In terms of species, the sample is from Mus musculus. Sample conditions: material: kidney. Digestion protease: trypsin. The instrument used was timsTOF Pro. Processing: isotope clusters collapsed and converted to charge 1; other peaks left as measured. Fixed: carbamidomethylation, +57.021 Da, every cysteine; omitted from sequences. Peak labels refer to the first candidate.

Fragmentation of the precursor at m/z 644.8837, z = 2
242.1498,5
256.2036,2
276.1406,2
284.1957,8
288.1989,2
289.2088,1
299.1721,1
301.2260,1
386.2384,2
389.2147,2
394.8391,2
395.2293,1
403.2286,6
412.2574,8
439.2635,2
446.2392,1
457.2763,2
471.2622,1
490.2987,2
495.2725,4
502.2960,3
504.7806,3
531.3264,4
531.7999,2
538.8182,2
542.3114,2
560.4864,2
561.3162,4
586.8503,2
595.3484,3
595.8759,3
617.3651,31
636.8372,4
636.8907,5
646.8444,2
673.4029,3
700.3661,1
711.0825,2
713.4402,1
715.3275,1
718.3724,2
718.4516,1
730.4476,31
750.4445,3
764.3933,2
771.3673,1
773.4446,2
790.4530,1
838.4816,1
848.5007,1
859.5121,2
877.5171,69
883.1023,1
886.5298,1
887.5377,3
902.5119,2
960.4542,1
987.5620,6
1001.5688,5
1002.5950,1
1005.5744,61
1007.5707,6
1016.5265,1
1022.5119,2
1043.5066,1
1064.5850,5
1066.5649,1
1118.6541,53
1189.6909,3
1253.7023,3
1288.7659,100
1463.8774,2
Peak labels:
242.1498	IQ internal
256.2036	a3
284.1957	b3
288.1989	y2
395.2293	b4-NH3
403.2286	y3
412.2574	b4
439.2635	y6++
595.3484	y9++
617.3651	y4
730.4476	y5
859.5121	y6-H2O
877.5171	y6
886.5298	b7
987.5620	y7-H2O
1001.5688	b8
1005.5744	y7
1118.6541	y8
1189.6909	y9
1288.7659	precursor
Leading candidate: VAIQFLK(+86.04)DIR
Est. probability: 90%
Could also be: none
Modified residues: hydroxyisobutyrylation on K7; Molecular formula: C60H101N15O16; Matched intensity: 79%; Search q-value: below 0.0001; From protein: Sphingosine-1-phosphate lyase 1 (Sgpl1, Q8R0X7); Organism: Mus musculus; Measured neutral mass: 1287.753 Da; Stretches of unproven order: I9-R10